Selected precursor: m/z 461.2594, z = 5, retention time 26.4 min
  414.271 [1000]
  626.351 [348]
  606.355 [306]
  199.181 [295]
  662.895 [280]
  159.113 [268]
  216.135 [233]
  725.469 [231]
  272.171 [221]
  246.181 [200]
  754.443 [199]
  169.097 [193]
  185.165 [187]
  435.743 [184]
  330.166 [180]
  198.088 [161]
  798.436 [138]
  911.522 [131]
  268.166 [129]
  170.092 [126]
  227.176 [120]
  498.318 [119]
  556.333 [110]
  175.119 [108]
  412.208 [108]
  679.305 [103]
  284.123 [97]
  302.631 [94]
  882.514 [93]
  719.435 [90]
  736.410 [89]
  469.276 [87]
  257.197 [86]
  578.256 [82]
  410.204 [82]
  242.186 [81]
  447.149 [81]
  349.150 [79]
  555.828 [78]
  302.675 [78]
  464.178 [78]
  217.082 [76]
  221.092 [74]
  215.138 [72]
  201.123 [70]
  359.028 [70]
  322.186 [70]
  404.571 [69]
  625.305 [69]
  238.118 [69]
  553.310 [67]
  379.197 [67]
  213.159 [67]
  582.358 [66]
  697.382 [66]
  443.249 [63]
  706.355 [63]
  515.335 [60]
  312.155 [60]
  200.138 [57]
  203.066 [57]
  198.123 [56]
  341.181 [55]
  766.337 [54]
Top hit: SKYGQDSVILTDIKKPDPAVK
Probability correct: 0.99
Runners-up: none close
Chemical formula: C103H172N26O33; Calculated mass: 2301.2580 Da; Error: +1.1 ppm; Explained intensity: 66%; Backbone bonds with an ion: 14 of 20; Taxon: Echinococcus multilocularis; Observed mass: 2301.261 Da; Order not shown by the fragments: S1-K2, G4-D6, I13-K14, P16-D17, V20-K21
Fragment annotation: y4 at 414.271, y6 at 626.351, y11²⁺ at 606.355, internal IL-CO at 199.181, y12²⁺ at 662.895, y3²⁺ at 159.113, b2 at 216.135, y2 at 246.181, y7 at 754.443, internal PA at 169.097, internal VI-CO at 185.165, internal LTD at 330.166, internal PAV at 268.166, internal IL at 227.176, y9²⁺ at 498.318, b6 at 679.305, internal DPA at 284.123, y13²⁺ at 719.435, internal KKPD at 469.276, internal KK at 257.197, internal IK at 242.186, internal YGQ at 349.150, y10²⁺ at 555.828, internal YGQD at 464.178, internal TD at 217.082, internal YG at 221.092, internal LT at 215.138, y11³⁺ at 404.571, b3 at 379.197, internal VI at 213.159, internal ILTD at 443.249, internal LTD-H2O at 312.155, internal DS at 203.066, b2-H2O at 198.123, internal KPD at 341.181, b7 at 766.337

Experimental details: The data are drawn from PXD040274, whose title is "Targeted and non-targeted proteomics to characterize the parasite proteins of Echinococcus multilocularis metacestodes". The material is from Echinococcus multilocularis. Experimental condition: material: metacestode vesicle tissue; method: nanoLC C18, Q Exactive, data-dependent label-free. Peptides were produced with trypsin as the protease. MS/MS fragmentation: HCD.